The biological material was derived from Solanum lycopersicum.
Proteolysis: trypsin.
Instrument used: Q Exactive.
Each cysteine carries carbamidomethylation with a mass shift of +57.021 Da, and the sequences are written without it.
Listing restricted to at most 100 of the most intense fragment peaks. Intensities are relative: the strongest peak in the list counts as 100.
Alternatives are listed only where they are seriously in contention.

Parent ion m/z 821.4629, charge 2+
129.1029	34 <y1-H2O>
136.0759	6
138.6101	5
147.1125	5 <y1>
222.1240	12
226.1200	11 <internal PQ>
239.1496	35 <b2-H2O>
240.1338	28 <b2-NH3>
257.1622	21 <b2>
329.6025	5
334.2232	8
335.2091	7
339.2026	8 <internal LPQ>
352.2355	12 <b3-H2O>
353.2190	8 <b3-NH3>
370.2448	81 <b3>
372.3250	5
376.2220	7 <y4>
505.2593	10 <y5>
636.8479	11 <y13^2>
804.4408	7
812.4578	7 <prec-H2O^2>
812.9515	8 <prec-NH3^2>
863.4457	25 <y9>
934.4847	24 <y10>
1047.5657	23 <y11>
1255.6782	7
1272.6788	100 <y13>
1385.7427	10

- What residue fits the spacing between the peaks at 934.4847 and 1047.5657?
  They sit 113.0810 apart, and that matches leucine or isoleucine (L/I) (residue mass 113.0841).

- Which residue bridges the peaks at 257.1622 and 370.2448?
  gap=113.0826; residue=leucine or isoleucine (L/I); residue mass=113.0841

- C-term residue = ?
  Lysine, symbol K.

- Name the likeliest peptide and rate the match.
  QKLPQLAGTSIEGTAK (confidence 0.99)

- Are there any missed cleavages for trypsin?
  The enzyme failed to cut after K2, giving a count of 1.

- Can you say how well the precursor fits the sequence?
  The error is +0.9 ppm, given a calculated m/z of 821.4621.

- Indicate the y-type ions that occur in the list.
  y1, y4, y5, y9, y10, y11 and y13.

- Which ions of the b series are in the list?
  b2 and b3.